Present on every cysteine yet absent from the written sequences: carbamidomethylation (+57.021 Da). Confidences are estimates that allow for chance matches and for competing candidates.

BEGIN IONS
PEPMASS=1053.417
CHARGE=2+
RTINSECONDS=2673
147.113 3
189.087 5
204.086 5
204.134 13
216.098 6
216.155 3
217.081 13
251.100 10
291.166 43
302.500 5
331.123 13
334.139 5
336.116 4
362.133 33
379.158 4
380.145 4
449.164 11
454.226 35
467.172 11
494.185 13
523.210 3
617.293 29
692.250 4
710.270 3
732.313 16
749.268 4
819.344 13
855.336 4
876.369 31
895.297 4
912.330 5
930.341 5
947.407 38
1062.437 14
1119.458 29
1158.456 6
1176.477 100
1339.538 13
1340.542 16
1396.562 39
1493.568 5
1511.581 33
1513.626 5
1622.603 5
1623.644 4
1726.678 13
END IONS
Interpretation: DTYSQDGYGGDAGSDYYSGK (99%)
Theoretical neutral mass: 2104.8134 Da
Intensity explained: 95%
Bonds covered: 18 of 19
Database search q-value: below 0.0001
Protein match: RRM domain-containing protein (A0A7M7Q5Y7)
Protein's organism: Nasonia vitripennis
Stretches of unproven order: D1-T2
Labelled peaks: 147.113 y1, 189.087 a2, 204.134 y2, 216.098 int SQ, 217.081 b2, 251.100 int YS, 291.166 y3, 331.123 int SQD, 336.116 int DGY, 362.133 b3-H2O, 379.158 int YSQ, 380.145 b3, 449.164 b4-H2O, 454.226 y4, 467.172 b4, 494.185 int YSQD, 523.210 y10-NH3++, 617.293 y5, 692.250 b6-H2O, 710.270 b6, 732.313 y6, 749.268 b7-H2O, 819.344 y7, 855.336 y17-NH3++, 876.369 y8, 912.330 b8-H2O, 930.341 b8, 947.407 y9, 1062.437 y10, 1119.458 y11, 1158.456 y12-H2O, 1176.477 y12, 1339.538 y13, 1340.542 y13 13C, 1396.562 y14, 1493.568 y15-H2O, 1511.581 y15, 1622.603 y16-NH3, 1726.678 y17

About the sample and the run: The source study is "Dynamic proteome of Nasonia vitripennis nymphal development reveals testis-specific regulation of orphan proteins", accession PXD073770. In terms of species, the sample is from Nasonia vitripennis. Proteins were subjected to digestion with trypsin. Mass spectrometer used: Q Exactive HF.